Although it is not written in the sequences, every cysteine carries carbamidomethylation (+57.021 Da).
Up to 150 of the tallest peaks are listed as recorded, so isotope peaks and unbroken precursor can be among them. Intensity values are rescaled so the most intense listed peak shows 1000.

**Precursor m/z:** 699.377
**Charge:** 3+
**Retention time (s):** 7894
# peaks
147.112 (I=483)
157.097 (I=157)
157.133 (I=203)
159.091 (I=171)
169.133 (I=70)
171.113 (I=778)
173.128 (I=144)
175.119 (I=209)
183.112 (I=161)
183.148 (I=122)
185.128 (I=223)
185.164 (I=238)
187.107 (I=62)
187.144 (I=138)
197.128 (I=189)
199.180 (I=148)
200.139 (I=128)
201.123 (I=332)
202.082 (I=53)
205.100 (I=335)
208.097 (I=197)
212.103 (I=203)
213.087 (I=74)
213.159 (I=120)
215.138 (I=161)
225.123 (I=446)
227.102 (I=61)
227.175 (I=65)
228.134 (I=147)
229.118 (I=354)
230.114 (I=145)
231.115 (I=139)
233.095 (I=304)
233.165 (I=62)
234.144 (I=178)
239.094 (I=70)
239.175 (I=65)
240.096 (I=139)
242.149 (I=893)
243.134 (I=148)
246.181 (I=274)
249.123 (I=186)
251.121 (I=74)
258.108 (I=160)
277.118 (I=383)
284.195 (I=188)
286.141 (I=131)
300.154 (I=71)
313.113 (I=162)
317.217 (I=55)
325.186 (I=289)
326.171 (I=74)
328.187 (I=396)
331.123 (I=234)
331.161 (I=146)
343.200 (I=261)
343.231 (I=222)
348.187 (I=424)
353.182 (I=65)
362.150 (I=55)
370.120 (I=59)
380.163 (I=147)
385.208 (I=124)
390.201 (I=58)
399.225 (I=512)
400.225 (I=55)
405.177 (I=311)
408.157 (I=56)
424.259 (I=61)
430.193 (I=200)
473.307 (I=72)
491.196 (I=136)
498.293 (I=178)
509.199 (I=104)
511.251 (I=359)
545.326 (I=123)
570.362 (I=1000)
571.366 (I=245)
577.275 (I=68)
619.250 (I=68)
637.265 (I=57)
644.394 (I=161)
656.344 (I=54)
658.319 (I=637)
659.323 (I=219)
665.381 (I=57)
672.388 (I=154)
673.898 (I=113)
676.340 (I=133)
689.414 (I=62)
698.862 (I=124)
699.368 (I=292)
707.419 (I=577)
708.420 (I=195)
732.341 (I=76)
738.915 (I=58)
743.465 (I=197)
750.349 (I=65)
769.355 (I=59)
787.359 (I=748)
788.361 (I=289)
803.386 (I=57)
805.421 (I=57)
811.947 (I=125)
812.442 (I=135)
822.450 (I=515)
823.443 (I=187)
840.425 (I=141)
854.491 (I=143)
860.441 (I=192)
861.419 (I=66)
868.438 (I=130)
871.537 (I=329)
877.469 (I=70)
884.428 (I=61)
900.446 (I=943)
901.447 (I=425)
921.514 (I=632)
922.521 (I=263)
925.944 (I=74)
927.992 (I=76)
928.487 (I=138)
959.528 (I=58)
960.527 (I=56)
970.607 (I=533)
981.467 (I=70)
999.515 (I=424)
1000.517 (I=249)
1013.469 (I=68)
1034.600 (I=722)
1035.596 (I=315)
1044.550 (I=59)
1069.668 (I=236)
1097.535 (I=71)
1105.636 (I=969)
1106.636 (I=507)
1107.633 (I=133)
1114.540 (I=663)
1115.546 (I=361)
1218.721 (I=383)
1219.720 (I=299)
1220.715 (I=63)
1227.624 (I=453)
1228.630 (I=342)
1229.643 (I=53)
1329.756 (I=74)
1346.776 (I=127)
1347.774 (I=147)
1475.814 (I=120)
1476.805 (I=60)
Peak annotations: y1 +K = 147.112; y2 +V = 246.181; y4 +NI = 473.307; y5 +P = 570.362; y6 +H = 707.419; y7 +D = 822.450; y8 +V = 921.514; y9 +L = 1034.600; y10 +A = 1105.636; y11 +L = 1218.721; y12 +Q = 1346.776; y12^2+ = 673.898; y13 +E = 1475.814; y14^2+ +F = 811.947; y15^2+ +M = 877.469; y16^2+ +T = 927.992; b2 +IQ = 242.149; b3 +T = 343.200; b6 +MFE = 750.349; y7-17 = 805.421; y12-17 = 1329.756; y12-17^2+ = 665.381; b2-17 = 225.123; b3-18 = 325.186; b3-17 = 326.171; b6-18 = 732.341; int(ALV) = 284.195; int(LVD) = 328.187; int(TMF-18) = 362.150; int(TMF) = 380.163; int(ALVD) = 399.225; int(FEQ) = 405.177; int(MFE) = 408.157; int(ALVD) 13C = 400.225; y5 13C = 571.366; y6 13C = 708.420; y14^2+ 13C = 812.442; y8 13C = 922.521; y16^2+ 13C = 928.487; y9 13C = 1035.596; y10 13C = 1106.636; y10 13C2 = 1107.633; y11 13C = 1219.720; y11 13C2 = 1220.715; y12 13C = 1347.774; y13 13C = 1476.805
Shortlist:
1) IQTMFEQLALVDHPNIVK - near certain
Modified residues: none
Elemental formula: C95H154N24O27S
Matched intensity: 39%
Bond coverage: 15 of 17
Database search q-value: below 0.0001
Protein: Nuclear receptor-binding protein 2 (Nrbp2, Q91V36)
Position in protein: 85-102
Protein's organism: Mus musculus
Observed mass: 2095.109 Da

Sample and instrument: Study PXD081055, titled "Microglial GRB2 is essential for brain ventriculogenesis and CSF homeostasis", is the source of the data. The specimen is from Mus musculus. The study asks how loss of the adaptor protein GRB2 in microglia affects brain development and cerebrospinal fluid homeostasis. Whole brains from control (Grb2 fl/fl) mice and hydrocephalic mice with microglia-specific Grb2 deletion (Cx3cr1-Cre Grb2 fl/fl) were compared by label-free proteomics. Conditions of this sample: material: whole brain; genotype: wild type (Grb2 fl/fl control). Proteolytic enzyme: trypsin. Instrument: Q Exactive Plus; fragmentation: HCD.